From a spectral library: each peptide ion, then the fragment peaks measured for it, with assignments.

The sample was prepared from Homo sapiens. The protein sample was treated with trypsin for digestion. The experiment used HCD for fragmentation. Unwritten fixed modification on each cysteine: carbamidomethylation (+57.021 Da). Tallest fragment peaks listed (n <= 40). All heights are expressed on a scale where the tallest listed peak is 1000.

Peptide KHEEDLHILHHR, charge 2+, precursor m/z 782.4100
1477.560   109
1299.667   179
1298.646   537
1170.636   148
1169.614   311 y9
1040.567   157 y8
930.761   108
925.545   355 y7
925.166   128
849.791   106
841.426   181
812.463   434 y6
773.902   151 precursor-NH3++
718.361   1000 y11++
675.404   327 y5
667.966   380
650.334   91
644.099   85
639.272   140 b5
599.698   87
562.318   344 y4
449.237   304 y3
313.176   72
312.177   304 y2
267.109   119 internal HE
266.161   132 b2
238.790   66
231.124   450
188.128   68
175.119   493 y1
158.118   342
134.630   48
130.087   90
129.550   42
129.102   88
120.127   42
Certainty: 0.99